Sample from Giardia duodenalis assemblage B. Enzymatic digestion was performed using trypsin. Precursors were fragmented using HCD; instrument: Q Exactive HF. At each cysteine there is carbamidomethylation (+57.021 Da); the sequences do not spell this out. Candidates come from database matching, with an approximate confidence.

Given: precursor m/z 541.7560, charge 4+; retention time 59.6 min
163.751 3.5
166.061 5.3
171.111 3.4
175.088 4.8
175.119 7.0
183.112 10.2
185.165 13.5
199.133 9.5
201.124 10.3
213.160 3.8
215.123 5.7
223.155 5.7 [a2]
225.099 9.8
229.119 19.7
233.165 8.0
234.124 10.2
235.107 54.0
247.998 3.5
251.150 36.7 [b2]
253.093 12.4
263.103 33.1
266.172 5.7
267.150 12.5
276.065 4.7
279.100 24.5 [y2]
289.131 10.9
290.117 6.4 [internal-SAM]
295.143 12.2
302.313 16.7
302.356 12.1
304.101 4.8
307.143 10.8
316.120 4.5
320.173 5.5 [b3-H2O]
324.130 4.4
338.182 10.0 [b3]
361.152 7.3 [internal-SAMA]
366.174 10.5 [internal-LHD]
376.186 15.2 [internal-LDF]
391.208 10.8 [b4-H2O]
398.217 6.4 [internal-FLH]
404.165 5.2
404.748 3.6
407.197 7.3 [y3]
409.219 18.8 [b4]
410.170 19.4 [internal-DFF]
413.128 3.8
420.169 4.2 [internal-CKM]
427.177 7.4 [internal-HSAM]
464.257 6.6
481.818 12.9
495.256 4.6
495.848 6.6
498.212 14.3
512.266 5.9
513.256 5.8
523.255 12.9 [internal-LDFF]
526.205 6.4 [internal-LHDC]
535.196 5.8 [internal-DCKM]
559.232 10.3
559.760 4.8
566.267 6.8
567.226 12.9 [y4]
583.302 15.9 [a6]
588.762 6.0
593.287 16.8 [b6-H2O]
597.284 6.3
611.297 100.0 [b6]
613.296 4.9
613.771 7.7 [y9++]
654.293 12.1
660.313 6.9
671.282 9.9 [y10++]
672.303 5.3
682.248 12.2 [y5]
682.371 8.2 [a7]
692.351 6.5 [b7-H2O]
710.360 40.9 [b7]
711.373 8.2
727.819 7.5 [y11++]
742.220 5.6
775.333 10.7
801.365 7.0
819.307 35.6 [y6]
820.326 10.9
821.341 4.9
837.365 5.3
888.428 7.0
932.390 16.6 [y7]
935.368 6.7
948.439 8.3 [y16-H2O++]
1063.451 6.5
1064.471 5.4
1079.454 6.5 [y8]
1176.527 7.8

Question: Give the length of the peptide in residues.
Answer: 18 residues in total.

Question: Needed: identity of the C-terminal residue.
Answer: Glutamate, E.

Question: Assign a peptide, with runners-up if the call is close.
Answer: LHSAMAVLDFFLHDCKME
Est. probability: 99%
Runners-up: -

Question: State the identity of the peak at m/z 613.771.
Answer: The peak at m/z 613.771 is assigned to y9++, which represents the last 9 residues (FFLHDCKME), charge 2+.

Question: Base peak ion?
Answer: mz=611.297; ion=b6; description=the first 6 residues (LHSAMA), charge 1+